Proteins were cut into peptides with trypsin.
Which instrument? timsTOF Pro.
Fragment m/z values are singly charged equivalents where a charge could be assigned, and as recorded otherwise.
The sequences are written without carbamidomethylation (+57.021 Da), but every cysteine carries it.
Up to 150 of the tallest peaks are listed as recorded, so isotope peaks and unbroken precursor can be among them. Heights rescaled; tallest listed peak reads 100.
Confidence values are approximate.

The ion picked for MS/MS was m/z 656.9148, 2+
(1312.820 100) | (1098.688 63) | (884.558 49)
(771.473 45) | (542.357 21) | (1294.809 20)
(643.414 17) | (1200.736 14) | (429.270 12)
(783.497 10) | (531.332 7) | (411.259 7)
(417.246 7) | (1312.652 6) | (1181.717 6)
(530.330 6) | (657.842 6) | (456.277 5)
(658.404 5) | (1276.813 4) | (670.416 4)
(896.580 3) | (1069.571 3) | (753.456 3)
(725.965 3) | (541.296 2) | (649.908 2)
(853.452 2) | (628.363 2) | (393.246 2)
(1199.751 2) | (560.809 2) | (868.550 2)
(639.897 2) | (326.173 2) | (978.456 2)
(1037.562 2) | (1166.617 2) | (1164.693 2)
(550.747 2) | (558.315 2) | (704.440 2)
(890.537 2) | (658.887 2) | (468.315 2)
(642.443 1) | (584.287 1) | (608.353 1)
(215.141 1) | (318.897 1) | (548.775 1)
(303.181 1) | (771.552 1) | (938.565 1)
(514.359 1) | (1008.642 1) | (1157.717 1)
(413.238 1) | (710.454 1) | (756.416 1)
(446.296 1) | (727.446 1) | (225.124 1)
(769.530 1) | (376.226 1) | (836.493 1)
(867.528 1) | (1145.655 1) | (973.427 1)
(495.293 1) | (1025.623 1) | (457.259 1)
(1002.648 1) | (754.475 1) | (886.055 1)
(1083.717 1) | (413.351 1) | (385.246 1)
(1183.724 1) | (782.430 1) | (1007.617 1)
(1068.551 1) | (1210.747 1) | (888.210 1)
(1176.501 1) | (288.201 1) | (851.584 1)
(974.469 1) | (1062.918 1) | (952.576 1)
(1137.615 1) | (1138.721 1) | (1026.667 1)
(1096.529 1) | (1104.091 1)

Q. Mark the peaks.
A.
mz,ion
288.201,y2 +LR
417.246,y3 +E
530.330,y4 +L
643.414,y5 +I
771.473,y6 +Q
884.558,y7 +L
1098.688,y8 +K[hydroxyisobutyryl]
215.141,b2 +LT
429.270,b3 +K[hydroxyisobutyryl]
542.357,b4 +L
670.416,b5 +Q
783.497,b6 +I
896.580,b7 +L
1025.623,b8 +E
1138.721,b9 +L
753.456,y6-H2O
867.528,y7-NH3
1181.717,y9-H2O
411.259,b3-H2O
1007.617,b8-H2O
514.359,a4
1312.820,precursor
468.315,internal LQIL

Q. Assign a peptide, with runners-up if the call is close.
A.
* LTK[hydroxyisobutyryl]LQILELR (90%)